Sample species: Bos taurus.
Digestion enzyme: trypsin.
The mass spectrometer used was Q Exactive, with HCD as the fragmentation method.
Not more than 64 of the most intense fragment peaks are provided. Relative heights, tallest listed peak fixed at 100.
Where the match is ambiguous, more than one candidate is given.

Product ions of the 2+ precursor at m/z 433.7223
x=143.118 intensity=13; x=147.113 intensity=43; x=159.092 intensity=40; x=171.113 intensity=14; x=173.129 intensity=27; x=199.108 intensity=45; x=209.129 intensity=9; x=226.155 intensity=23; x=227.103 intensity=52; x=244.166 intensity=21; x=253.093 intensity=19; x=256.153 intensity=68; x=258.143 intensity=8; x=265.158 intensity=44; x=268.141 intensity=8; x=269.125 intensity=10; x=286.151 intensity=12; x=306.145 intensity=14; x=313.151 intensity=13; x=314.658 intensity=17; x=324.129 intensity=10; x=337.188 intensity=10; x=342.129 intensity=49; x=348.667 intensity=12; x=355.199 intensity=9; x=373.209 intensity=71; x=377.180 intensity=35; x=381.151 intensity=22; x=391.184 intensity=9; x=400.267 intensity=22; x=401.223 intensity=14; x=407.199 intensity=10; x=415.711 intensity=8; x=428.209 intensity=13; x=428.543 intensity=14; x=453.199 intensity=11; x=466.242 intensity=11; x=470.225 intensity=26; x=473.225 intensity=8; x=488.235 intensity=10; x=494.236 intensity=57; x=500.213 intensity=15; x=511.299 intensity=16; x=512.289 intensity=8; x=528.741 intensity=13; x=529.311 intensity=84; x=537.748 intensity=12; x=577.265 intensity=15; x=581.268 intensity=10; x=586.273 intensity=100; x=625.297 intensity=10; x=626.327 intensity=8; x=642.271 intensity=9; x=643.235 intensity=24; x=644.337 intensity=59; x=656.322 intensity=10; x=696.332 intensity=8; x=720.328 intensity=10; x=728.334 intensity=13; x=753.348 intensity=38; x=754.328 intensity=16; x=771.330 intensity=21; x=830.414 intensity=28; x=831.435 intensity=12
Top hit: LGAHDPEK
Assignment confidence: firm, 99%
Mods: none | Elemental formula: C37H59N11O13 | Precursor mass error: +0.8 ppm | Intensity explained: 32% | Bonds covered: 6 of 7 | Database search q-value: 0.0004 | Protein match: Sterol-4-alpha-carboxylate 3-dehydrogenase, decarboxylating (NSDHL, Q3ZBE9) | Position in protein: 167-174 | Species: Bos taurus | Precursor neutral mass: 865.430 Da | Termini: one end was not made by the enzyme | Stretches of unproven order: P6-E7
Annotation: y1 (147.113); y3 (373.209); y4 (488.235); y5 (625.297); y5++ (313.151); y6 (696.332); y6++ (348.667); y7 (753.348); y7++ (377.180); b2 (171.113); b5 (494.236); b7 (720.328); y2-H2O (258.143); y3-H2O (355.199); y4-H2O (470.225); a2 (143.118); a5 (466.242); AHD internal (324.129); DPE internal (342.129); GAHD internal (381.151)